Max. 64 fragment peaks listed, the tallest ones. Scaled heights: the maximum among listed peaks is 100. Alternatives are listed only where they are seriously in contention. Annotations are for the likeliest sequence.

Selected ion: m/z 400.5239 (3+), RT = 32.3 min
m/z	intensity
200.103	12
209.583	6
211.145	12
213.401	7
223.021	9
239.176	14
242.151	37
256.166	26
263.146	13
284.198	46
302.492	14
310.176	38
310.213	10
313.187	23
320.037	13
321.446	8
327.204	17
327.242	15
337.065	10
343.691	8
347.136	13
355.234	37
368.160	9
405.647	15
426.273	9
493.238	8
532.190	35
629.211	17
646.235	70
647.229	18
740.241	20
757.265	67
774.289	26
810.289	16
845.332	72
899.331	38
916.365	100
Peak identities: y2 +YK (310.176), y3 +C[Cysteinyl] (532.190), y4 +N (646.235), y5 +Q (774.289), y6 +A (845.332), y7 +A (916.365), b3 +IAV (284.198), b4 +A (355.234), b5 +A (426.273), y4-NH3 (629.211), y5-NH3 (757.265), y7-NH3 (899.331), a4 (327.242), int AQ (200.103), int AVA (242.151), int AVAA (313.187), int NC[Cysteinyl] (337.065)
First choice: IAVAAQNC[Cysteinyl]YK
Assignment confidence: fairly high
Lower-ranked matches: -
Calculated monoisotopic mass: 1198.5475 Da
Precursor error: +2.0 ppm
Backbone bonds with an ion: 6 of 9
Protein: Triosephosphate isomerase (TPI1, P60174)
Residues: 60-69
Species: Homo sapiens
Residues whose order the peaks leave open: I1-V3, Y9-K10

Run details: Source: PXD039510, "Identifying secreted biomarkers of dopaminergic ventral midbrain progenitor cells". Sampled organism(s): Homo sapiens. Sample conditions: method: label-free LC-MS/MS, Q Exactive HF-X. Enzymatic digestion was performed using trypsin. The peptide ions were fragmented by HCD.